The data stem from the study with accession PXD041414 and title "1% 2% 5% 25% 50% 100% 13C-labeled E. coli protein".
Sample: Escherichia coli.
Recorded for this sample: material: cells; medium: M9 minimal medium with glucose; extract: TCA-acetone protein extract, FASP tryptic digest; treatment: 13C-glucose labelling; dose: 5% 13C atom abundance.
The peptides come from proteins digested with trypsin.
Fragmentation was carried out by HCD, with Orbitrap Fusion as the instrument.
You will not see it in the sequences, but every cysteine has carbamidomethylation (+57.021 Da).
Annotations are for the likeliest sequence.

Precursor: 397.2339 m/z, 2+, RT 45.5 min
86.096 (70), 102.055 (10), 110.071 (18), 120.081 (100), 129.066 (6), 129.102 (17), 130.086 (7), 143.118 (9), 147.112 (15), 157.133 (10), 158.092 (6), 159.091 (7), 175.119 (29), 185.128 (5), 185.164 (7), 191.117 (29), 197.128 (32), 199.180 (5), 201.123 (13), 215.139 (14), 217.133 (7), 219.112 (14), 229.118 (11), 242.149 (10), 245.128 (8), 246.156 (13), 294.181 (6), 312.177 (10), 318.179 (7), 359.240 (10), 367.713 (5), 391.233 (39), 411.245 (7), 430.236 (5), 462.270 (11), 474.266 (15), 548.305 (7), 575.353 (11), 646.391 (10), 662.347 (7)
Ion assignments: 147.112 = y1 | 294.181 = y2 | 391.233 = y3 | 462.270 = y4 | 575.353 = y5 | 646.391 = y6 | 219.112 = b2 | 129.102 = y1-H2O | 130.086 = y1-NH3 | 191.117 = a2 | 157.133 = internal AL-CO | 185.128 = internal AL | 217.133 = internal PF-CO | 245.128 = internal PF | 86.096 = imm(L/I) | 120.081 = imm(F)
Candidate sequences:
#1 FALAPFK: 99%
Modifications: none
Molecular formula: C41H60N8O8
Mass error: -0.2 ppm
Intensity explained: 58%
Bonds covered: 6 of 6
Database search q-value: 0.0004
Protein's organism: Escherichia coli
Observed mass: 792.453 Da